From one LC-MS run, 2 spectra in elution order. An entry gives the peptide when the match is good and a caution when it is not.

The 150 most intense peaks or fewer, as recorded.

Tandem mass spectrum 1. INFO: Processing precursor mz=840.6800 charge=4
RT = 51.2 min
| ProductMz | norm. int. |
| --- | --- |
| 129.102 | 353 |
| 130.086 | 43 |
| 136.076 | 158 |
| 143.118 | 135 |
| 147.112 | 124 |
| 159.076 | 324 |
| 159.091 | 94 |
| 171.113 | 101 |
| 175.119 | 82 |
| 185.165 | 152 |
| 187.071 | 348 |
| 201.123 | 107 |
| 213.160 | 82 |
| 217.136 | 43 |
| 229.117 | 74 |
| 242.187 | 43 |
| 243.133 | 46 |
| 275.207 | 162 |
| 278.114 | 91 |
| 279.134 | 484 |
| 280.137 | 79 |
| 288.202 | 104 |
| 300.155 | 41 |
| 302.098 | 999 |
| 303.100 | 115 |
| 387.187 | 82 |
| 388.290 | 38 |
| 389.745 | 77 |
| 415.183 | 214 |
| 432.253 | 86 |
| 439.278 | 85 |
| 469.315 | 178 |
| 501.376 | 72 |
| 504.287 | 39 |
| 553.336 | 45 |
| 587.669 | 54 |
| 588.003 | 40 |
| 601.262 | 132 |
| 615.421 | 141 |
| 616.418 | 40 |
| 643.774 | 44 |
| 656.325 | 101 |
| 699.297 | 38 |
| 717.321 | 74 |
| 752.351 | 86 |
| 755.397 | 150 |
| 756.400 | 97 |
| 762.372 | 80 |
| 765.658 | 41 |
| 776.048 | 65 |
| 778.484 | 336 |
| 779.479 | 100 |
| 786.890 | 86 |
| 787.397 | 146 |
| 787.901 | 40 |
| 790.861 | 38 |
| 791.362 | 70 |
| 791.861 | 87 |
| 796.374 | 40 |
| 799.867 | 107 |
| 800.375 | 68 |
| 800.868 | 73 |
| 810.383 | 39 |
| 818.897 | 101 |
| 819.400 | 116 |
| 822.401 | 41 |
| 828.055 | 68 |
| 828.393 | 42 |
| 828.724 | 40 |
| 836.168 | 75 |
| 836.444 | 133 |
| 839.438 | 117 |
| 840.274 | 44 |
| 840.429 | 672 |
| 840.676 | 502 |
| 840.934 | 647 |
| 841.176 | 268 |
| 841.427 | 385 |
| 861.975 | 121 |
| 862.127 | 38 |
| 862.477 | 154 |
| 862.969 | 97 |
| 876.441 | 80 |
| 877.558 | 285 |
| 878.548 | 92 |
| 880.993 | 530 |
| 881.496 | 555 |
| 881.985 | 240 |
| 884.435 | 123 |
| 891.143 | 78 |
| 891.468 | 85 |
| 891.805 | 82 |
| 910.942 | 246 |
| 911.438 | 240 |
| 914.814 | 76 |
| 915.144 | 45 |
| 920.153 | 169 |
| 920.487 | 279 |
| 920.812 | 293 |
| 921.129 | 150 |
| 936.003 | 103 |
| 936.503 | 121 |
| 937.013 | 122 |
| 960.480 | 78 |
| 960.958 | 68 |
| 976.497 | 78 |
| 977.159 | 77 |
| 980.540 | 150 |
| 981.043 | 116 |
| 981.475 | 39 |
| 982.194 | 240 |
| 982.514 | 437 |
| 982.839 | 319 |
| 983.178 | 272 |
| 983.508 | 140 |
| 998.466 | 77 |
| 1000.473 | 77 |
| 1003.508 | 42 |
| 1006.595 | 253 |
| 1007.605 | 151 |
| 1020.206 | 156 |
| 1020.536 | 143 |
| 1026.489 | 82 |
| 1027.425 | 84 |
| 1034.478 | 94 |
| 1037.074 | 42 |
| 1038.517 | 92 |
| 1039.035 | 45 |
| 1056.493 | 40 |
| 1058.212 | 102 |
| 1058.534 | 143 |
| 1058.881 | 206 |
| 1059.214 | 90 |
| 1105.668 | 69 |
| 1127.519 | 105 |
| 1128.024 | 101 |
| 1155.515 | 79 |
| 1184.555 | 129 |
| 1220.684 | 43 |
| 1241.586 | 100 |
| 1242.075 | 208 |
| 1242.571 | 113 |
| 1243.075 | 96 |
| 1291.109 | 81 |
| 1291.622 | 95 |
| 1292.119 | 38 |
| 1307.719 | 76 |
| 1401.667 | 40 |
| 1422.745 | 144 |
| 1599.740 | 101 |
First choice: DADLWSSHDKMLAQPLKDSDVEVYNIIKK at M+1 (prob. 90%)
Explained intensity: 55%
Fragment ions: 302.098 = b3, 840.429 = p^4, 840.934 = p^4 iso2, 881.496 = y15^2 iso1, 880.993 = y15^2, 840.676 = p^4 iso1, 129.102 = y1-18, 187.071 = b2, 778.484 = y6, 159.076 = a2, 877.558 = y7, 920.487 = y24^3 iso1, 1006.595 = y8, 982.194 = y25^3, 415.183 = b4, 469.315 = internal NIIK, 920.153 = y24^3, 275.207 = y2, 136.076 = Imm-Y, 1007.605 = y8 iso1, 980.540 = y17^2, 1422.745 = y12, 615.421 = y5, 601.262 = b5, 147.112 = y1, 937.013 = y16-18^2 iso2, 936.503 = y16-18^2 iso1, 981.043 = y17^2 iso1, 303.100 = b3 iso1, 799.867 = b14^2, 201.123 = internal DL-28, 1127.519 = b20^2, 936.003 = y16-18^2, 1058.212 = y27^3, 656.325 = internal PLKDSD, 1128.024 = b20^2 iso1, 1241.586 = b22^2, 159.091 = Imm-W, 278.114 = internal YN, 791.861 = b14-17^2 iso1, 439.278 = y7^2, 1027.425 = b9, 1026.489 = b18^2, 387.187 = a4, 1291.109 = b23^2, 1155.515 = b10, 960.480 = b17-17^2, 891.143 = y23^3, 389.745 = y6^2, 1307.719 = y11, 836.168 = p-17^4, 229.117 = internal DL, 501.376 = y4, 791.362 = b14-17^2, 1105.668 = y9, 828.055 = b22^3, 800.375 = b14^2 iso1, 587.669 = y15^3, 553.336 = y9^2, 643.774 = b11^2, 242.187 = internal LK, 1220.684 = y10, 130.086 = y1-17, 1037.074 = y18^2, 828.393 = b22^3 iso1, 300.155 = internal ADL, 828.724 = b22^3 iso2, 588.003 = y15^3 iso1, 616.418 = y5 iso1, 862.127 = y22^3, 388.290 = y3, 790.861 = b14-18^2

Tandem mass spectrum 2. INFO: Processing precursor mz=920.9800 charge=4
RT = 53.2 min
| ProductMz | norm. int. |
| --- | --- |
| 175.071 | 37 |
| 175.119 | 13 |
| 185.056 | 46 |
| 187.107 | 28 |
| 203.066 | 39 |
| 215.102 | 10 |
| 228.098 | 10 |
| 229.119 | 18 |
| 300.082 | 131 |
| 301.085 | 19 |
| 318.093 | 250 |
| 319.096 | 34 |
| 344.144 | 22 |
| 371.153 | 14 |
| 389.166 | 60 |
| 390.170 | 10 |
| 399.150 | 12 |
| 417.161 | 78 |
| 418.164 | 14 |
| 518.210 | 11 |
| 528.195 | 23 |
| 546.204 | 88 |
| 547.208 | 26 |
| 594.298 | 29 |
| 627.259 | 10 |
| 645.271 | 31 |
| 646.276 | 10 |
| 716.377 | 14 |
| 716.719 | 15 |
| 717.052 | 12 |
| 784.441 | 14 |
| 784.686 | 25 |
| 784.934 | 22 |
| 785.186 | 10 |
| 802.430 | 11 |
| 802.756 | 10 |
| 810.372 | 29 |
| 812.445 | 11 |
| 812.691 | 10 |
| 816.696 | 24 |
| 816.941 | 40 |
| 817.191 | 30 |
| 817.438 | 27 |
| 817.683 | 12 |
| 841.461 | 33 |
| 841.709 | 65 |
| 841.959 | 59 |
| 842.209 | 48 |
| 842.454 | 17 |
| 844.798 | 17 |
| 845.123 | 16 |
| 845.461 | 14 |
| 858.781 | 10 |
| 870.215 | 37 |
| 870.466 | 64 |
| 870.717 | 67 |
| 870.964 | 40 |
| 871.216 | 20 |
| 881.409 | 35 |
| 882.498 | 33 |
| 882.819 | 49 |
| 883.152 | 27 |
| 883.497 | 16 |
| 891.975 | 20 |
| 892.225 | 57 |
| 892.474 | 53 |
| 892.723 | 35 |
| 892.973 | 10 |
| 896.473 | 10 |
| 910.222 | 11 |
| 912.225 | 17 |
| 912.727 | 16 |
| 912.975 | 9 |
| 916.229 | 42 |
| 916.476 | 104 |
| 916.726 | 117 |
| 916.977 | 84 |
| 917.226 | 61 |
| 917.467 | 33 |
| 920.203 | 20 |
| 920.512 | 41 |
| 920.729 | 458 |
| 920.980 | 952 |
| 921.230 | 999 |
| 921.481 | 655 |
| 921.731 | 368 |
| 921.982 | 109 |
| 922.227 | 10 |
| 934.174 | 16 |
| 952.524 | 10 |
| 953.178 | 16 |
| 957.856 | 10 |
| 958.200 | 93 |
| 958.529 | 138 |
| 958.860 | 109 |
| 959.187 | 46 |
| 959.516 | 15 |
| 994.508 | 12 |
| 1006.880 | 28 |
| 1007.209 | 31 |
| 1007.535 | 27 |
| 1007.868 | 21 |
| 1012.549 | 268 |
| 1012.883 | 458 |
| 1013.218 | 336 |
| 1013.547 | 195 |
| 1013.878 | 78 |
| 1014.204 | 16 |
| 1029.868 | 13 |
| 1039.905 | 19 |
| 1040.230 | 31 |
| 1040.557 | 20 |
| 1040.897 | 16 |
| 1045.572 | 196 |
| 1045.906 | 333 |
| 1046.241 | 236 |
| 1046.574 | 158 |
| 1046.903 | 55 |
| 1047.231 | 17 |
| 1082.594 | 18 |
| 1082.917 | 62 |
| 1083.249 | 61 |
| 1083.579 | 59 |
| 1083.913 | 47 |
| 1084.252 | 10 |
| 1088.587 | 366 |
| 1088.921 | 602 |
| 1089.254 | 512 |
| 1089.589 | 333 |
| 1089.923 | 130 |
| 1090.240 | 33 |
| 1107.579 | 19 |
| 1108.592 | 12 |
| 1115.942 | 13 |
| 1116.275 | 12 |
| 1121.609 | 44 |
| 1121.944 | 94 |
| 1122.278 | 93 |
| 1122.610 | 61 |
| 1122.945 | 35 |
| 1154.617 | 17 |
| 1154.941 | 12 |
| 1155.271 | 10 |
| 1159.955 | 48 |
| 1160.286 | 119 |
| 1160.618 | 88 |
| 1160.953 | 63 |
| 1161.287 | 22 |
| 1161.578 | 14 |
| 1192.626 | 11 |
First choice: DSDVEVYNIIKKESN[Deamidated]RQRVGLELIASENFASR (prob. 30%); or DSDVEVYNIIKKESNRQRVGLELIASENFASR at M+1 (prob. 20%); or DSDVEVYNIIKKESNRQ[Deamidated]RVGLELIASENFASR (prob. 20%); or DSDVEVYN[Deamidated]IIKKESNRQRVGLELIASENFASR (prob. 15%)
Fragment ions (top candidate): 921.230 = p^4 iso1, 920.980 = p^4, 921.481 = p^4 iso2, 921.731 = p^4 iso3, 318.093 = b3, 300.082 = b3-18, 1160.286 = y30^3, 916.726 = p-17^4, 916.476 = p-18^4, 546.204 = b5, 1160.618 = y30^3 iso1, 916.977 = p-17^4 iso1, 417.161 = b4, 870.717 = y30^4 iso1, 841.709 = y29^4, 870.466 = y30^4, 1160.953 = y30^3 iso2, 917.226 = p-17^4 iso2, 389.166 = a4, 841.959 = y29^4 iso1, 892.225 = y31^4, 892.474 = y31^4 iso1, 882.819 = y23^3, 842.209 = y29^4 iso2, 185.056 = b2-18, 870.964 = y30^4 iso2, 203.066 = b2, 175.071 = a2, 892.723 = y31^4 iso2, 881.409 = y8, 319.096 = b3 iso1, 645.271 = b6, 594.298 = y5, 810.372 = y7, 883.152 = y23^3 iso1, 547.208 = b5 iso1, 528.195 = b5-18, 344.144 = internal DVE, 1161.287 = y30^3 iso3, 871.216 = y30^4 iso3, 301.085 = b3-18 iso1, 1107.579 = y10, 842.454 = y29^4 iso3, 934.174 = b24^3, 418.164 = b4 iso1, 1029.868 = b27^3, 175.119 = y1, 399.150 = b4-18, 518.210 = a5, 646.276 = b6 iso1, 627.259 = b6-18, 896.473 = b23^3, 858.781 = b22^3, 892.973 = y31^4 iso3, 390.170 = a4 iso1

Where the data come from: The sample was obtained from Homo sapiens. Peptides were generated by digestion with trypsin. Peptides were fragmented with HCD.